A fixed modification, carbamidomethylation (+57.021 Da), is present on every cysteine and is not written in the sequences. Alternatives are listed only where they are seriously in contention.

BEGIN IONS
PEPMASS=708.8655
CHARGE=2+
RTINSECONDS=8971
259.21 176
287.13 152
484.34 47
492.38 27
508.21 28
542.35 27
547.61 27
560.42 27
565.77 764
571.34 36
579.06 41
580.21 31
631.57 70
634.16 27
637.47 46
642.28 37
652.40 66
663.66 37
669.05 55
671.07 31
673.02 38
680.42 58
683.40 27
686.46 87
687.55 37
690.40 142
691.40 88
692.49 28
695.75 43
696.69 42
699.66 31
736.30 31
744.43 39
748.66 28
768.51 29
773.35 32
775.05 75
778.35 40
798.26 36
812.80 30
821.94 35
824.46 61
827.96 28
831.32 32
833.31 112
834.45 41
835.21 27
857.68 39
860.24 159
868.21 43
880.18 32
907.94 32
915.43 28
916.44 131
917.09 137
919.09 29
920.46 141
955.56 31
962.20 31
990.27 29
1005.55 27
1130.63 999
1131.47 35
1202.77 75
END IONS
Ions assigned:
571.34 y4
686.46 y5 +D
833.31 y6 +F
920.46 y7 +S
1130.63 y9 +PL
565.77 y9^2+
287.13 b2 +[Delta:H(2)C(2)]-LF
259.21 a2
687.55 y5 isotope
834.45 y6 isotope
1131.47 y9 isotope
Proposed peptide: [Delta:H(2)C(2)]-LFPLSFDNYFK, probability 0.60
Neutral mass: 1415.716 Da

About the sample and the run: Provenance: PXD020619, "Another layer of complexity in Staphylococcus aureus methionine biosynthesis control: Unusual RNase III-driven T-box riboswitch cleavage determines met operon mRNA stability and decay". Source organism: Staphylococcus aureus subsp. aureus str. Newman. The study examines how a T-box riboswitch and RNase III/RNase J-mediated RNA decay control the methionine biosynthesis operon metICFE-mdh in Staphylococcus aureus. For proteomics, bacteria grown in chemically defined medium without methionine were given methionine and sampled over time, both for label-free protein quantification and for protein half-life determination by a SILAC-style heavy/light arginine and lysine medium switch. The protease here was trypsin. Fragmentation technique: CID. MS2 resolution: low (0.5 m/z tolerance).